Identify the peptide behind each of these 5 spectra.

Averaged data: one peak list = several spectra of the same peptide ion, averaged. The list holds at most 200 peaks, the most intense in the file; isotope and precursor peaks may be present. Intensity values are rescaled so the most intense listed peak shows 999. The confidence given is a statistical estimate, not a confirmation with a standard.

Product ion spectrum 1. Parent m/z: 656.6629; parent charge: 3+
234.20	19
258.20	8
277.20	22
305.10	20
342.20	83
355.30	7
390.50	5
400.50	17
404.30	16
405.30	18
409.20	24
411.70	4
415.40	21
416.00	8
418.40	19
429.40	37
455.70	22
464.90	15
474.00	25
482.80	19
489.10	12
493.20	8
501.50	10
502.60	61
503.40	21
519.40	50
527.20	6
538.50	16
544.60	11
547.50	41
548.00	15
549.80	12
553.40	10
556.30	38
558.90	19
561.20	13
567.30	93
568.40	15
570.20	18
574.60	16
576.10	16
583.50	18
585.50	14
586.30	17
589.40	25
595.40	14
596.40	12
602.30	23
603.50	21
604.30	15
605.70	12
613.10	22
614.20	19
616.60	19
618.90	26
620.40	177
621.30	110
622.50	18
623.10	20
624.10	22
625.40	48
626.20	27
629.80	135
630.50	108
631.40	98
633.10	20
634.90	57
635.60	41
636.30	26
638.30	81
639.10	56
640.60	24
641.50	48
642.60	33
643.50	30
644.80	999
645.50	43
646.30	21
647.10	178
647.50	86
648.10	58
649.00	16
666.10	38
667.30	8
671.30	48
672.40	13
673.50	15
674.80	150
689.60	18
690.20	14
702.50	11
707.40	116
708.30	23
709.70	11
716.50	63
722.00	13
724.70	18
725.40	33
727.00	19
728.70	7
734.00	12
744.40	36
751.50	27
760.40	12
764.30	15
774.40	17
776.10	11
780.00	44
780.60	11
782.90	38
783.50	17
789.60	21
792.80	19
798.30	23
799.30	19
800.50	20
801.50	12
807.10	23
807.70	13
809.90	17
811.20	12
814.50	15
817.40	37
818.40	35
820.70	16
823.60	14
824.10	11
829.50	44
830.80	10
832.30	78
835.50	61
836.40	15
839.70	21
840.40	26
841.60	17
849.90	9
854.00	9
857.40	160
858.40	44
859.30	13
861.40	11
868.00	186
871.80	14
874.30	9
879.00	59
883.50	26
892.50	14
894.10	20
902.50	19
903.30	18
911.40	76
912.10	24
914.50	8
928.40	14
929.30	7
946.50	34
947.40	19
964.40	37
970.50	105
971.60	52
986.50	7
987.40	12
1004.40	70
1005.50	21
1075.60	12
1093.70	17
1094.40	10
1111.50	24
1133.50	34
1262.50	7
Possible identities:
  LAGIM[+15.9949]QNIFEQSTDVASK (0.99)
Assigned peaks: 868.00 (b16(2+)), 620.40 (y6), 857.40 (b8), 674.80 (b12(2+)), 707.40 (y7), 630.50 (b6), 567.30 (b10(2+)), 835.50 (y8), 519.40 (y5), 858.40 (b8+i), 556.30 (y10(2+)), 964.40 (y9), 744.40 (b7), 1133.50 (b10), 1111.50 (y10), 708.30 (y7+i), 836.40 (y8+i)

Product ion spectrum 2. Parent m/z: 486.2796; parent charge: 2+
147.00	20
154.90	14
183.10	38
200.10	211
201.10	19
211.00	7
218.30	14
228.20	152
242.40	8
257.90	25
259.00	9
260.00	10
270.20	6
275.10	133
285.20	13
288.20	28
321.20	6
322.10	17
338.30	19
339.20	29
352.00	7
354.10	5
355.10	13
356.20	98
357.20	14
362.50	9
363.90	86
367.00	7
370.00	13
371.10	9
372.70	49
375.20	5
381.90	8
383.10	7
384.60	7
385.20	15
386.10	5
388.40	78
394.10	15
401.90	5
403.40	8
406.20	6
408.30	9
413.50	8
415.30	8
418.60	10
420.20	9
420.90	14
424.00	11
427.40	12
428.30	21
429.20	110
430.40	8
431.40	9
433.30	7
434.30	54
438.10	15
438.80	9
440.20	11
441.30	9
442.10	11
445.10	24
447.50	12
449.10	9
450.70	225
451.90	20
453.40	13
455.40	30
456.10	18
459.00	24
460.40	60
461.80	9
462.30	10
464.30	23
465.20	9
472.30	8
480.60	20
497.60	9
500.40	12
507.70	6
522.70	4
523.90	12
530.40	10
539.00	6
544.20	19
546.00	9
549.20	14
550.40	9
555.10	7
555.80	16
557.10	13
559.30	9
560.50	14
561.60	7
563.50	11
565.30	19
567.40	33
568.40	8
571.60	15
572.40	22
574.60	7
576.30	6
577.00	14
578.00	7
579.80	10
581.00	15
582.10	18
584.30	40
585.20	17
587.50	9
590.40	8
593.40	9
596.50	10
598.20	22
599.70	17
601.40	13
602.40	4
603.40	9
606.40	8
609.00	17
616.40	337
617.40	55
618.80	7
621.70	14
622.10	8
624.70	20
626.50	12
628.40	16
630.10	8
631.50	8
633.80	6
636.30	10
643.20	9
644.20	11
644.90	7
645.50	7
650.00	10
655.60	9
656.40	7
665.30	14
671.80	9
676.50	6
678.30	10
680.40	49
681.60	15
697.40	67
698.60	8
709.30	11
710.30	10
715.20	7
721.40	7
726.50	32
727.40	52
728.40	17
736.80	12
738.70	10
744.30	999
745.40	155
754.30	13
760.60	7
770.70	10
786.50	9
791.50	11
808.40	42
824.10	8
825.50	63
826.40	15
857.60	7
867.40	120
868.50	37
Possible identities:
  NLQEVLGAK (0.99)
Assigned peaks: 744.30 (y7), 616.40 (y6), 200.10 (a2 or y2-H2O), 745.40 (y7+i), 228.20 (b2), 275.10 (y3), 429.20 (y8(2+)), 356.20 (b3), 363.90 (y7-H2O(2+)), 388.40 (y4), 697.40 (b6), 825.50 (b8), 617.40 (y6+i), 727.40 (y7-NH3), 372.70 (y7(2+)), 680.40 (b6-NH3), 808.40 (b8-NH3), 584.30 (b5), 567.40 (b5-NH3), 339.20 (b3-NH3), 147.00 (y1), 728.40 (y7-NH3+i), 585.20 (b5+i), 826.40 (b8+i), 681.60 (b6-NH3+i), 357.20 (b3+i), 568.40 (b5-NH3+i), 698.60 (b6+i)

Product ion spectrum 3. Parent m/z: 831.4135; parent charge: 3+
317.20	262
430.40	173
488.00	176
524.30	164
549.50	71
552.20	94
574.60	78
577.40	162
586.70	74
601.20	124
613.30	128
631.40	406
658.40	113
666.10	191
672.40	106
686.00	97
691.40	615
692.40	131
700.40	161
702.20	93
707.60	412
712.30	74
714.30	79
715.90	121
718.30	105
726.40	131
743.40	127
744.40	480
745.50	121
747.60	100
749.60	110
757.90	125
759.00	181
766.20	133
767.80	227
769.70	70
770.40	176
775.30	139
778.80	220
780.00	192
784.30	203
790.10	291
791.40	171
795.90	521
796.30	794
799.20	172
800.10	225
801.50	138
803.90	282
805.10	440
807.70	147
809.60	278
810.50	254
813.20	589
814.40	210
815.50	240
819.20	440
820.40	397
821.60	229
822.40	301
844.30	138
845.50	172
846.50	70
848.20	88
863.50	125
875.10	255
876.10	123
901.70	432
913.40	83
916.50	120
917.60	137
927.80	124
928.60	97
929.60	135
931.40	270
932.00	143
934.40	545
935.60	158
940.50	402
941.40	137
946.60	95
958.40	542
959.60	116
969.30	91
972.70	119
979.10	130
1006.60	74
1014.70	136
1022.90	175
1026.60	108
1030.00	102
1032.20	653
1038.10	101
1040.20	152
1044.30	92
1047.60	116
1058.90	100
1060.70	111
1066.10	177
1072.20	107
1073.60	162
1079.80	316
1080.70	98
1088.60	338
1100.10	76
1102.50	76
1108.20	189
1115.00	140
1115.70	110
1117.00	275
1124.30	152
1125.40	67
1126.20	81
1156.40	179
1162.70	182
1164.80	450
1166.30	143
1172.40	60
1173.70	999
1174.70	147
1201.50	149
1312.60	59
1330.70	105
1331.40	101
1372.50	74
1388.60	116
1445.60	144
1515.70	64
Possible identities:
  M[+15.9949]VVDAVLTLDQEDLNENM[+15.9949]IGIK (0.99)
Assigned peaks: 1173.70 (b21(2+)), 1032.20 (b18(2+)), 691.40 (y6), 934.40 (y8), 958.40 (b17(2+)), 744.40 (b7), 901.70 (b16(2+)), 631.40 (b6), 940.50 (b9-H2O), 820.40 (y7), 1088.60 (b19(2+)), 1117.00 (b20(2+)), 931.40 (y16(2+)), 317.20 (y3), 875.10 (y15(2+)), 821.60 (y7+i), 767.80 (y13(2+)), 666.10 (b12(2+)), 1162.70 (y10), 430.40 (y4), 845.50 (b8), 577.40 (y5), 1073.60 (b10), 935.60 (y8+i), 1445.60 (b13), 941.40 (b9-H2O+i), 726.40 (b7-H2O), 692.40 (y6+i), 613.30 (b6-H2O), 745.50 (b7+i), 1047.60 (y9), 1330.70 (b12), 714.30 (b13-H2O(2+)), 846.50 (b8+i), 1312.60 (b12-H2O)

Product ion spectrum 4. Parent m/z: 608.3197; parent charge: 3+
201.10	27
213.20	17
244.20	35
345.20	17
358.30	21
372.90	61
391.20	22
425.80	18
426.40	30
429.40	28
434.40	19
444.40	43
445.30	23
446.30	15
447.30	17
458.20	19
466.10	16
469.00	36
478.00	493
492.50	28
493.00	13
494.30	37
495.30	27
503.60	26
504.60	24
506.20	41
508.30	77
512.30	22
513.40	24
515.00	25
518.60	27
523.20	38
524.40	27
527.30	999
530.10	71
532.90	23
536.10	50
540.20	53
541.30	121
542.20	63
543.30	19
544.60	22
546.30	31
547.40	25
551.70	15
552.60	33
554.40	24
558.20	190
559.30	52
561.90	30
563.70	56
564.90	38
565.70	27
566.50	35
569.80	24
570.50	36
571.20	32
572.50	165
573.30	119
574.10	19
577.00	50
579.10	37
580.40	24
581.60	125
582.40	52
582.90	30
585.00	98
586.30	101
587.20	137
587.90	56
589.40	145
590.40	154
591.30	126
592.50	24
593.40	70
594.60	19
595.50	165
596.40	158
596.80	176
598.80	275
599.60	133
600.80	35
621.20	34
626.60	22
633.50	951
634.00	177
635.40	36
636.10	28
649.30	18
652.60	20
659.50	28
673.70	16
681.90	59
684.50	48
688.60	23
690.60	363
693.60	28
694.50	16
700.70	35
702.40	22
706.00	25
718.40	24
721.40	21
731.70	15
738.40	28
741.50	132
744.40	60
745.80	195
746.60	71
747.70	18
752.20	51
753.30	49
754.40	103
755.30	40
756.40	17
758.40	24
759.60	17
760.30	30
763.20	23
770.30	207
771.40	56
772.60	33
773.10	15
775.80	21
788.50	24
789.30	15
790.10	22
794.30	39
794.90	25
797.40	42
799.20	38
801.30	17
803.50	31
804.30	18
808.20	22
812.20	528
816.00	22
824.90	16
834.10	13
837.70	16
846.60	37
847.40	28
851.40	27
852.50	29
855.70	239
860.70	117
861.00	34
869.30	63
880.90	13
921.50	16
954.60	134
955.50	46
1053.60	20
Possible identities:
  LSDQNPDVPLHVYVAR (0.99)
Assigned peaks: 527.30 (y9(2+)), 633.50 (y11(2+)), 812.20 (y14(2+)), 478.00 (y8(2+)), 690.60 (y12(2+)), 855.70 (y15(2+)), 770.30 (b7), 558.20 (b5), 590.40 (y5-NH3), 589.40 (y5-H2O), 954.60 (y8), 541.30 (b5-NH3), 754.40 (y13(2+)), 585.00 (y10(2+)), 508.30 (y4), 869.30 (b8), 744.40 (y6), 771.40 (b7+i), 559.30 (b5+i), 955.50 (y8+i), 201.10 (b2)

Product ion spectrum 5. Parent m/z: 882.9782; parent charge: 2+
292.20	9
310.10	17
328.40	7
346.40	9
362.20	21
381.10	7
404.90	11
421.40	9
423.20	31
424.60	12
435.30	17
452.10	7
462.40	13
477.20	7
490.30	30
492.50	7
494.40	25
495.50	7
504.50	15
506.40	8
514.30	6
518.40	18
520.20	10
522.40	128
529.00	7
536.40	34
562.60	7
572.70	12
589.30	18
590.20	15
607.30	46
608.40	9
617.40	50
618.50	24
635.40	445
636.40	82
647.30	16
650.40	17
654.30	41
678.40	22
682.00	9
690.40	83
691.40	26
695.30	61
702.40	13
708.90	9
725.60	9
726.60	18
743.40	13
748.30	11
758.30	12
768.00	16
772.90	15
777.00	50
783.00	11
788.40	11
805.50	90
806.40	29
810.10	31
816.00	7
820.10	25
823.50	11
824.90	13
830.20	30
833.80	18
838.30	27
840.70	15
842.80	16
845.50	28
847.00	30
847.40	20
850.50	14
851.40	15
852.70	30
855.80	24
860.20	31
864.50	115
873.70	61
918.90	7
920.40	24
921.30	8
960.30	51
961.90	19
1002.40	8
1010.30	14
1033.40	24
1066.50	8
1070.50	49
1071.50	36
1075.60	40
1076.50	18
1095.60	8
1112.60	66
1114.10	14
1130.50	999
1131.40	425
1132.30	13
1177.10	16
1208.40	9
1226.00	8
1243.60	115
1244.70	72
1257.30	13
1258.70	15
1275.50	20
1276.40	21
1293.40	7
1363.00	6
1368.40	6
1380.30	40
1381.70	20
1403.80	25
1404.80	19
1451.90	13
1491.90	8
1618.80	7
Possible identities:
  IVTAHIPIDDTVGASQK (0.99)
Assigned peaks: 1130.50 (y11), 635.40 (b6), 1131.40 (y11+i), 522.40 (b5), 1243.60 (y12), 805.50 (y8), 690.40 (y7), 636.40 (b6+i), 1244.70 (y12+i), 1112.60 (y11-H2O), 777.00 (y15(2+)), 617.40 (b6-H2O), 607.30 (a6), 1075.60 (b10), 490.30 (y5), 806.40 (y8+i), 845.50 (b8), 691.40 (y7+i), 494.40 (a5), 1403.80 (b14), 920.40 (y9), 618.50 (b6-H2O+i), 1033.40 (y10), 362.20 (y3), 1404.80 (b14+i), 1076.50 (b10+i), 921.30 (y9+i)

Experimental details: Source species: Schizosaccharomyces pombe. Acquired with CID fragmentation. Fragment masses are of low resolution, good to about 0.5 m/z.